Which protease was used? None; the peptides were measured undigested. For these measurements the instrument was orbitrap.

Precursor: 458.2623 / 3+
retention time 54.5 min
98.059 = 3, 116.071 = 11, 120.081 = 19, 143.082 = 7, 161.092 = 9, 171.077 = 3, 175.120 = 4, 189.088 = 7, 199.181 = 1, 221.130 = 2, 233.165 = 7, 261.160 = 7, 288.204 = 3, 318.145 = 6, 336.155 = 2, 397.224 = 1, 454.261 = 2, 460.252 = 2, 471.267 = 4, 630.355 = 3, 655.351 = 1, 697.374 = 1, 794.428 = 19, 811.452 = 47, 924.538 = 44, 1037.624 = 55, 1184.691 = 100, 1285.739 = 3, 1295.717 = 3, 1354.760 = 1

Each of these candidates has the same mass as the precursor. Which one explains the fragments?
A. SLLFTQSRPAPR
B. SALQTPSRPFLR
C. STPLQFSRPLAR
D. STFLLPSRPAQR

Chosen: D (STFLLPSRPAQR).

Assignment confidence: near certain, 99%
Marked peaks: y1 +R (175.120), y4 +PAQ (471.267), y7 +PSR (811.452), y8 +L (924.538), y9 +L (1037.624), y10 +F (1184.691), y11 +T (1285.739), b2 +ST (189.088), b3 +F (336.155), y6-NH3 (697.374), y7-NH3 (794.428), y7-H2O 2+ (397.224), y8-NH3 2+ (454.261), b2-H2O (171.077), b3-H2O (318.145), a2 (161.092), internal FL-CO (233.165), internal FL (261.160), Imm-F (120.081)